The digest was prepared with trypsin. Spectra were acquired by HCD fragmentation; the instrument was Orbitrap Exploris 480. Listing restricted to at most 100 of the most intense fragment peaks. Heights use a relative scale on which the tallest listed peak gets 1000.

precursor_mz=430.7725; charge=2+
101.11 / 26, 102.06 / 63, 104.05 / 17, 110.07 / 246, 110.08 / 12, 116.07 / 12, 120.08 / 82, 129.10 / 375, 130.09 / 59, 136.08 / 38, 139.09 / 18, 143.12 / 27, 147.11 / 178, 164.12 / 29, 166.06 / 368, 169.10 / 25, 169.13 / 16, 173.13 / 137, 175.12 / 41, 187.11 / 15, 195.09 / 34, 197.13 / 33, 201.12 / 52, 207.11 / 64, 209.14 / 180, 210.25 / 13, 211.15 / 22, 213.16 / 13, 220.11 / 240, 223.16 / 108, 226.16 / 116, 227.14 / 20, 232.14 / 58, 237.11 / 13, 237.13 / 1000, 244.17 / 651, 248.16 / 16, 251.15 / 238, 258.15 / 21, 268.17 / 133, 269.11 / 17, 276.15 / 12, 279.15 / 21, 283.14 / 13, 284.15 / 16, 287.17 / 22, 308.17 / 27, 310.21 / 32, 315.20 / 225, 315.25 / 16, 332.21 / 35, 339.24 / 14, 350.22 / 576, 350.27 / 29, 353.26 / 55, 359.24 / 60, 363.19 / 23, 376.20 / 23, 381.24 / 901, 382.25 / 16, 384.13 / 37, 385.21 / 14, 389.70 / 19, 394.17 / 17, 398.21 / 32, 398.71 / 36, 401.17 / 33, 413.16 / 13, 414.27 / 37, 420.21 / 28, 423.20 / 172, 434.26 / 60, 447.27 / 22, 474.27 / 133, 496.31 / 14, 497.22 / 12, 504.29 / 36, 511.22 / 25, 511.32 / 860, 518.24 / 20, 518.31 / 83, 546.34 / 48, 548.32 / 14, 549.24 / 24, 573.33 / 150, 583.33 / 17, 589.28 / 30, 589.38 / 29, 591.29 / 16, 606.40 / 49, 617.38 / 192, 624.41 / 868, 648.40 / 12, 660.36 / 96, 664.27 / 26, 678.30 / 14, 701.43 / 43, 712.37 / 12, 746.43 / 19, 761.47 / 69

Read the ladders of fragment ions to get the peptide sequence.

The neutral mass is 859.530 Da for the 2+ precursor at m/z 430.7725.

y series, C-terminal end first, starting from the mass of water plus a proton (19.018):
y1 147.11: +128.09 = K
y2 244.17: +97.06 = P
y3 315.20: +71.03 = A
y4 414.27: +99.07 = V
y5 511.32: +97.05 = P
y6 624.41: +113.09 = L/I
y7 761.47: +137.06 = H
From the final y ion to the whole peptide (MH+): 99.07 = V

b series, N-terminal residue first, counted from a proton (1.007):
b2 237.13: +236.12 = a gap consistent with H + V
b3 350.22: +113.09 = L/I
b4 447.27: +97.05 = P
b5 546.34: +99.07 = V
b6 617.38: +71.04 = A
How far from the last b ion to MH+ minus water? 225.15 = a gap consistent with K + P

Answer: the peptide is VHLPVAPK, with calculated mass 859.528 Da. Caveat: nothing in these steps tells L from I.

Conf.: 99%
Annotated peaks: 237.13 b2, 381.24 y7²⁺, 624.41 y6, 511.32 y5, 244.17 y2, 350.22 b3, 129.10 y1-H2O, 110.07 H immonium, 251.15 HL internal, 315.20 y3, 617.38 b6, 209.14 a2, 147.11 y1, 268.17 PVA internal, 226.16 y2-H2O, 223.16 HL-CO internal, 761.47 y7, 130.09 y1-NH3, 546.34 b5, 414.27 y4, 332.21 b3-H2O, 197.13 PV internal, 310.21 LPV internal, 589.38 a6, 101.11 K immonium, 169.10 AP internal, 447.27 b4, 211.15 LP internal, 227.14 y2-NH3, 169.13 PV-CO internal
Another precursor seems to contribute: HGIDPAKVDAIR (3+, m/z 431.24): 175.12 y1, 195.09 b2, 308.17 b3, 359.24 y3, 423.20 b4, 474.27 y4, 573.33 y5, 591.29 b6, 701.43 y6